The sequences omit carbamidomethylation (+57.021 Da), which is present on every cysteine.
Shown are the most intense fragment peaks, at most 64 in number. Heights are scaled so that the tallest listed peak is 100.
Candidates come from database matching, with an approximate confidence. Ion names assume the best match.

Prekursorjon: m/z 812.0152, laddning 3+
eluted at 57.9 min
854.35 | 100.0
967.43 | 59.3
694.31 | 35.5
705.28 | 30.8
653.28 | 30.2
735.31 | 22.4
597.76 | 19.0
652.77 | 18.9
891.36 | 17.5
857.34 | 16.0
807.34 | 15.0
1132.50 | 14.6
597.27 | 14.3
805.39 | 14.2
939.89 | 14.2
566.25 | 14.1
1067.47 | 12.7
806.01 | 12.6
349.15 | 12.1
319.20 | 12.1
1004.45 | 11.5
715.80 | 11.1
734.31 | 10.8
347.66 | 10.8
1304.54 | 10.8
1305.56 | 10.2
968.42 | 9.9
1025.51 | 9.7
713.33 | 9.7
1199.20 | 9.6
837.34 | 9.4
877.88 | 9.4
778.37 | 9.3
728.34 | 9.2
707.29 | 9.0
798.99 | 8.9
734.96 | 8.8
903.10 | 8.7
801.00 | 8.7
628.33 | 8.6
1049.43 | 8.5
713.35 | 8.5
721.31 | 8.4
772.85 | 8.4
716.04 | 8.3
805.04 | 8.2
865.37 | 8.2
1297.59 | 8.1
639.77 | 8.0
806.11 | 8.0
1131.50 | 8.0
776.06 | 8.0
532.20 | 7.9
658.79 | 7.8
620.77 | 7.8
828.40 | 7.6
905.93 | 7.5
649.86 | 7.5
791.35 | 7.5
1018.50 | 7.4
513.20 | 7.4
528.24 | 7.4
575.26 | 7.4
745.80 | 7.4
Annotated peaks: 319.20 -> y3 +TAK; 694.31 -> y6 +CSQ; 347.66 -> y6++; 854.35 -> y7 +C; 967.43 -> y8 +L; 715.80 -> y12++; 865.37 -> y14++ +WI; 1067.47 -> y17++ +PCF; 705.28 -> b5; 891.36 -> b6 +W; 1004.45 -> b7 +I; 1304.54 -> b10 +DGQ; 652.77 -> b10++; 734.31 -> b11++ +Y; 620.77 -> y10-H2O++; 707.29 -> y12-NH3++; 1049.43 -> b16-H2O++; 806.01 -> parent-H2O+++; 349.15 -> GQY internal
Top hit: YHPCFWIDGQYLCCSQTAK
Certainty: 0.99
Formula: C108H152N28O31S3; Theoretical neutral mass: 2433.0340 Da; Mass error: -4.2 ppm; Share of listed intensity explained: 46%; Bonds covered: 9 of 18; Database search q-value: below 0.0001; Protein match: Tyrosine-protein kinase BTK (BTK, Q06187); Location: 142-160

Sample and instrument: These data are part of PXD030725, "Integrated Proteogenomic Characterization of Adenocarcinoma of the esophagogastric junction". The analysed material came from Homo sapiens. Sample details: material: esophagogastric junction tissue. Protein digestion was performed with trypsin. Instrument for these spectra: autoflex.